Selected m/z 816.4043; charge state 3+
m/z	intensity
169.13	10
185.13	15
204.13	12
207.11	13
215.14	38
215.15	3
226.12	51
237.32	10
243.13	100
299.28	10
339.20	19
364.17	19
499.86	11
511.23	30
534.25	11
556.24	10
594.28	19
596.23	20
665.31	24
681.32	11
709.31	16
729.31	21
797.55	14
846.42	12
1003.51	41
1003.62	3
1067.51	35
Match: LEVPTDGNAGLLAEPQIAM[Oxidation]FC[Carbamidomethyl]GK
Estimated confidence: 90%
Next best: nothing close
Modified residues: oxidation on M19 and carbamidomethylation on C21; Theoretical neutral mass: 2446.1872 Da; Precursor mass error: +1.6 ppm; Precursor neutral mass: 2446.191 Da; Termini: one end was not made by the enzyme; Order not fixed by the main ion series: L1-E2, V3-E14, P15-I17, A18-M19, G22-K23
Peak annotations: 185.13 (internal-LA), 204.13 (y2), 215.14 (a2), 226.12 (internal-PQ), 243.13 (b2), 339.20 (internal-PQI), 364.17 (y3), 511.23 (y4), 534.25 (y9 2+), 556.24 (internal-PTDGNA), 665.31 (y6-CH4SO), 729.31 (y6), 1003.51 (y9-CH4SO)

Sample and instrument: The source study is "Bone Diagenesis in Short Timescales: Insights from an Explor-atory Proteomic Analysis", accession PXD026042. organism=Rattus rattus. Conditions of this sample: material: limb bone; extract: acid-insoluble guanidine hydrochloride extract. Protein digestion was performed with trypsin. The instrument in this experiment was Q Exactive HF.